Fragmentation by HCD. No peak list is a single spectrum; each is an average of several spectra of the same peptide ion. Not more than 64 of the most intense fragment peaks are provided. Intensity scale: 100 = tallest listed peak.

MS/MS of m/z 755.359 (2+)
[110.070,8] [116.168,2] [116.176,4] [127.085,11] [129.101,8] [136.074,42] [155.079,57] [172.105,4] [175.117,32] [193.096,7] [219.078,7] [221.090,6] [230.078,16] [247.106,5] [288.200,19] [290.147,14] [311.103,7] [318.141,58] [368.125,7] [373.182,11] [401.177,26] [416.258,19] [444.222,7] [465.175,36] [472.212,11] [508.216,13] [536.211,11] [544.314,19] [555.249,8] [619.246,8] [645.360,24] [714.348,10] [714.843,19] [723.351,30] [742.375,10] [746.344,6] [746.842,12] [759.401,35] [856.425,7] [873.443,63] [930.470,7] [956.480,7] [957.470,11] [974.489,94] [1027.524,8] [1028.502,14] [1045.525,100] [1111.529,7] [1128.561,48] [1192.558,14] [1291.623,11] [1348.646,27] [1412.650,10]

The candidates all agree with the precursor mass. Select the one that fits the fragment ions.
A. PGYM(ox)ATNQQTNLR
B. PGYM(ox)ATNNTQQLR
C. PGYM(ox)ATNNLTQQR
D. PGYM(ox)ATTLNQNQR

The answer is PGYM(ox)ATNNTQQLR, option B. Matched b and y ions stand at 12 for A, 15 for B, 12 for C and 10 for D.

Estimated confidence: 99%
Ion assignments:
  1045.525 y9
  974.489 y8
  873.443 y7
  318.141 b3
  155.079 b2
  1128.561 y10-CH4SO
  136.074 imm. Y
  465.175 b4
  759.401 y6
  175.117 y1
  723.351 parent-CH4SO²⁺
  1348.646 y12-CH4SO
  401.177 b4-CH4SO
  645.360 y5
  288.200 y2
  416.258 y3
  544.314 y4
  1028.502 y9-NH3
  290.147 a3
  1192.558 y10
  508.216 a5
  746.842 parent-NH3²⁺
  957.470 y8-NH3
  1291.623 y11-CH4SO
  127.085 a2
  472.212 b5-CH4SO
  536.211 b5
  742.375 y6-NH3
  1412.650 y12
  1027.524 y9-H2O
  619.246 b6-H2O
  193.096 int GY-CO
  856.425 y7-NH3
  219.078 int M(ox)A
  311.103 int YM(ox)
  368.125 int GYM(ox)
  956.480 y8-H2O
  221.090 int GY
  746.344 parent-H2O²⁺